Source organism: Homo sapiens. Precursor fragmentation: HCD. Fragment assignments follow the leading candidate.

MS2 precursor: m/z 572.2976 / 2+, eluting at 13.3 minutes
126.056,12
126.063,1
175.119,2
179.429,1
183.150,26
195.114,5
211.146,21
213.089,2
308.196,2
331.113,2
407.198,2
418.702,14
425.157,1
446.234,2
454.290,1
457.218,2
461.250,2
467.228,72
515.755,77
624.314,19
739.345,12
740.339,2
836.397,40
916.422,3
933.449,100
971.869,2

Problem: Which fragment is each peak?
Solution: 175.119 [y1 +R], 461.250 [y5], 624.314 [y6 +Y], 739.345 [y7 +D], 836.397 [y8 +P], 418.702 [y8(2+)], 933.449 [y9 +P], 467.228 [y9(2+)], 515.755 [y10(2+) +P], 211.146 [b2 +IP], 308.196 [b3 +P], 916.422 [y9-NH3], 183.150 [a2], 195.114 [internal PP], 213.089 [internal PD], 407.198 [internal PPPD]

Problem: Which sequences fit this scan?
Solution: IPPPDYGAASR (0.99)

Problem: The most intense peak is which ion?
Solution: Peak at m/z 933.449, assigned y9: the last 9 residues (PPDYGAASR), charge 1+.